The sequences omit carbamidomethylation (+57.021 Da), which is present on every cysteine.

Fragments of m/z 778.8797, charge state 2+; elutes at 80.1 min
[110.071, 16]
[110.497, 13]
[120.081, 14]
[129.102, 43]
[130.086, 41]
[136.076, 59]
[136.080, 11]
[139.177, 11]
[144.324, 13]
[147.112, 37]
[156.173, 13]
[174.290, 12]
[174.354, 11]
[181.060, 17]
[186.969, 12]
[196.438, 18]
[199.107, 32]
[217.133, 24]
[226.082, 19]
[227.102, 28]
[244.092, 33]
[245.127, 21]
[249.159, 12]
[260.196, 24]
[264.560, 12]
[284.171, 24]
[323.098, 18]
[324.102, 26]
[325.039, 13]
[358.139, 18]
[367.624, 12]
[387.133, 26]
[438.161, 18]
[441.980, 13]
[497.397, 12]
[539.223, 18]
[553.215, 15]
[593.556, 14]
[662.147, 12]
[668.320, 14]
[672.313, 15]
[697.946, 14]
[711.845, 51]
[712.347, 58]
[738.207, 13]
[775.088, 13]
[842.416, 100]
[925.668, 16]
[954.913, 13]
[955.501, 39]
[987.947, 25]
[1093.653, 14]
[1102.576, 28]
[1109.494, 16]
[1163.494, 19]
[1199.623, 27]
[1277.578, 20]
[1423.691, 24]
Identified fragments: 147.112 -> y(1)+; 284.171 -> y(2)+; 672.313 -> y(5)+; 842.416 -> y(7)+; 955.501 -> y(8)+; 1102.576 -> y(9)+; 1199.623 -> y(10)+; 244.092 -> b(2)+; 358.139 -> b(3)+; 129.102 -> y(1)-H2O+; 130.086 -> y(1)-NH3+; 226.082 -> b(2)-H2O+; 438.161 -> b(4)-NH3+; 110.071 -> H immonium; 120.081 -> F immonium
Putative peptide: ENNPFLGIDCLHK [99%]
PTMs: only the fixed ones; Share of listed intensity explained: 36%; Protein match: T-complex protein 1 subunit epsilon (CCT5, A0A671XH78); Neutral mass: 1555.745 Da

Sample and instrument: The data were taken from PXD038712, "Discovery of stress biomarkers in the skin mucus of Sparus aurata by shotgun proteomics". In terms of species, the sample is from Sparus aurata. Experimental condition: material: skin mucus; treatment: hypoxia. Proteolysis was carried out with trypsin. Run on Q Exactive.